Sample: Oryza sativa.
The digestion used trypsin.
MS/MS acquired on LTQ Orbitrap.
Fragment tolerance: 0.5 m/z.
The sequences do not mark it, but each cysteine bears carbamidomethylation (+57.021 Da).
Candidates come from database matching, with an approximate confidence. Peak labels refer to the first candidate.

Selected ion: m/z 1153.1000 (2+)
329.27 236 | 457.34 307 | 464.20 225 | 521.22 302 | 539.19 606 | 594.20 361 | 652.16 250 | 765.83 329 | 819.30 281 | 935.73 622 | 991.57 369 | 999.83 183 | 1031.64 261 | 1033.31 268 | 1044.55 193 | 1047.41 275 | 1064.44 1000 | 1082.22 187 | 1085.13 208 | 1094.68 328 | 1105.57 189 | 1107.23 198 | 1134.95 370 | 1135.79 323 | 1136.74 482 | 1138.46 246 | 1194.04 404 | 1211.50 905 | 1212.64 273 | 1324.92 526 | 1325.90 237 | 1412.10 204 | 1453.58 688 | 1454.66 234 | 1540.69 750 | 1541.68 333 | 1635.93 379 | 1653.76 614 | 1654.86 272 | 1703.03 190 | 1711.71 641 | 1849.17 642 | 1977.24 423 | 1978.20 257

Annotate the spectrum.
y3 +GPR at 329.27; y4 +Q at 457.34; y5 +H at 594.20; y9 at 1064.44; y10 +F at 1211.50; y11 +L at 1324.92; y12 +E at 1453.58; y13 +S at 1540.69; y14 +L at 1653.76; y18^2 at 991.57; b6 at 539.19; b7 +I at 652.16; b11 at 1094.68; b16 at 1711.71; y9-NH3 at 1047.41; b5-H2O at 464.20; b6-H2O at 521.22; y10 13C at 1212.64; y11 13C at 1325.90; y12 13C at 1454.66; y13 13C at 1541.68; y14 13C at 1654.86

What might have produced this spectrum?
[-17.0265]-QLVSAGILSELFENNIHQGPR
Estimated confidence: almost certain, 99%

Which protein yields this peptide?
Auxin transport protein BIG (Os09g0247700, B9G2A8), residues 3543 to 3563; the same sequence is also encoded elsewhere (other genes: 1).